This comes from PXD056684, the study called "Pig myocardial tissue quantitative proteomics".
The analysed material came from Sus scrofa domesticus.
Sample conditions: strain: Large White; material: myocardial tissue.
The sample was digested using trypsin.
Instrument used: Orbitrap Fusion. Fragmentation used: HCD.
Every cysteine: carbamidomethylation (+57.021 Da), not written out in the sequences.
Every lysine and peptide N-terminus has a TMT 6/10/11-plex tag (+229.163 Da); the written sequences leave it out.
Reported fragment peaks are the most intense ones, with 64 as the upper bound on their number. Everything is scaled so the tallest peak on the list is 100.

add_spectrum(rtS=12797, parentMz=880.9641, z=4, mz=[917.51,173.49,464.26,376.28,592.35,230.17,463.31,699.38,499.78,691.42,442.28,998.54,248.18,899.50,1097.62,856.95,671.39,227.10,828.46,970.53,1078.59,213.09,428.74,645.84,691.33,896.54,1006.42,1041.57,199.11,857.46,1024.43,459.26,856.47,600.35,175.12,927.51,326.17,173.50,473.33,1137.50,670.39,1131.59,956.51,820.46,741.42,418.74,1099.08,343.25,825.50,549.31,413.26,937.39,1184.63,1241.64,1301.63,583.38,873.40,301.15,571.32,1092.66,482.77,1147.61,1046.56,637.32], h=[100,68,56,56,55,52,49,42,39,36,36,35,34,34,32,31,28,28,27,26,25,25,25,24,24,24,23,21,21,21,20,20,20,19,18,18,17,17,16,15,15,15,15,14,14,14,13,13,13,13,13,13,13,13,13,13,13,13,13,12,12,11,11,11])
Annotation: 917.51 = y6; 376.28 = y1; 592.35 = y3; 230.17 = intact tag; 463.31 = y2; 691.42 = y4; 899.50 = y6-H2O; 691.33 = b4; 896.54 = int. PQKLEA; 1006.42 = b7-H2O; 1024.43 = b7; 459.26 = y6++; 326.17 = int. LDP; 1137.50 = b8; 820.46 = y5; 825.50 = int. PQKLE; 937.39 = b6; 1301.63 = b10-CH4SO; 583.38 = int. PQK; 873.40 = b6-CH4SO; 1147.61 = y8; 1046.56 = y7
Proposed peptides:
  M(+15.99)QGEMDSLLDPQKLEAITEPEVESK (prob. 0.95)
PTMs: oxidation on M1
Precursor error: -0.7 ppm
Measured neutral mass: 3519.827 Da
Order taken from the database: M1-E4, M5-D6, L9-I17